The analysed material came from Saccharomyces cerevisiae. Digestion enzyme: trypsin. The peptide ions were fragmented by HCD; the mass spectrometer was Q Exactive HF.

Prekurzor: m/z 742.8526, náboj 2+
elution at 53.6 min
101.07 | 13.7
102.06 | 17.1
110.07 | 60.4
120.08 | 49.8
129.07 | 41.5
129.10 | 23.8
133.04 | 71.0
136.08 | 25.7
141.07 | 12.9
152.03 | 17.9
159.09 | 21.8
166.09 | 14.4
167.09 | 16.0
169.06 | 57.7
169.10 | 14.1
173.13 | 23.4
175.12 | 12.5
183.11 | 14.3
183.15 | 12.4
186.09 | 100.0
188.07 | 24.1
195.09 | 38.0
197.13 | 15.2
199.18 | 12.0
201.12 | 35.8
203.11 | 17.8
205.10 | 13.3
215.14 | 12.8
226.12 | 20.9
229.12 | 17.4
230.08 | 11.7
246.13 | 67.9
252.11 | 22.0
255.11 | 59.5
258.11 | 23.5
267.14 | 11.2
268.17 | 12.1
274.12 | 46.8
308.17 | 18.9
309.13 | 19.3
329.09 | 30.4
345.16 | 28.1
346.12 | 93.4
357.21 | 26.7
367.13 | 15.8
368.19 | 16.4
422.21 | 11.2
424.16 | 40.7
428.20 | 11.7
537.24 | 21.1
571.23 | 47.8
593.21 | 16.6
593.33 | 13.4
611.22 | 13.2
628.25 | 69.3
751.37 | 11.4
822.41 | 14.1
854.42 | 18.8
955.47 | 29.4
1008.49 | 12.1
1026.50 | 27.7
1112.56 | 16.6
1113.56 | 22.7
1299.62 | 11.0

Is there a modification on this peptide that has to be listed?
Yes, namely carbamidomethylation on C3.

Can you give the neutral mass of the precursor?
Using (m/z − 1.00728) × 2, the mass is 1483.691 Da.

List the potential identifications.
* GQC(+57.02)LATLLGHNDW (prob. 0.99)

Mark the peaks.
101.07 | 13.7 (imm. Q)
102.06 | 17.1 (n/a)
110.07 | 60.4 (imm. H)
120.08 | 49.8 (n/a)
129.07 | 41.5 (n/a)
129.10 | 23.8 (n/a)
133.04 | 71.0 (imm. C(cam))
136.08 | 25.7 (n/a)
141.07 | 12.9 (n/a)
152.03 | 17.9 (n/a)
159.09 | 21.8 (imm. W)
166.09 | 14.4 (n/a)
167.09 | 16.0 (n/a)
169.06 | 57.7 (b2-NH3)
169.10 | 14.1 (n/a)
173.13 | 23.4 (n/a)
175.12 | 12.5 (n/a)
183.11 | 14.3 (n/a)
183.15 | 12.4 (n/a)
186.09 | 100.0 (b2)
188.07 | 24.1 (n/a)
195.09 | 38.0 (n/a)
197.13 | 15.2 (n/a)
199.18 | 12.0 (n/a)
201.12 | 35.8 (n/a)
203.11 | 17.8 (n/a)
205.10 | 13.3 (y1)
215.14 | 12.8 (n/a)
226.12 | 20.9 (n/a)
229.12 | 17.4 (n/a)
230.08 | 11.7 (n/a)
246.13 | 67.9 (n/a)
252.11 | 22.0 (n/a)
255.11 | 59.5 (n/a)
258.11 | 23.5 (n/a)
267.14 | 11.2 (n/a)
268.17 | 12.1 (n/a)
274.12 | 46.8 (n/a)
308.17 | 18.9 (int(LGH))
309.13 | 19.3 (int(GHN))
329.09 | 30.4 (b3-NH3)
345.16 | 28.1 (int(C(+57.02)LA))
346.12 | 93.4 (b3)
357.21 | 26.7 (n/a)
367.13 | 15.8 (int(HND))
368.19 | 16.4 (n/a)
422.21 | 11.2 (int(LGHN))
424.16 | 40.7 (int(GHND))
428.20 | 11.7 (n/a)
537.24 | 21.1 (n/a)
571.23 | 47.8 (y4)
593.21 | 16.6 (n/a)
593.33 | 13.4 (n/a)
611.22 | 13.2 (y5-NH3)
628.25 | 69.3 (y5)
751.37 | 11.4 (n/a)
822.41 | 14.1 (n/a)
854.42 | 18.8 (y7)
955.47 | 29.4 (y8)
1008.49 | 12.1 (y9-H2O)
1026.50 | 27.7 (y9)
1112.56 | 16.6 (n/a)
1113.56 | 22.7 (n/a)
1299.62 | 11.0 (y11)

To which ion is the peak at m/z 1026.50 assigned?
It is y9 at m/z 1026.50: the last 9 residues (ATLLGHNDW), charge 1+.

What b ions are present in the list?
b2 and b3.

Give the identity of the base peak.
The identity of the m/z 186.09 peak is b2: the first 2 residues (GQ), charge 1+.

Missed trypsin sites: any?
The peptide contains none.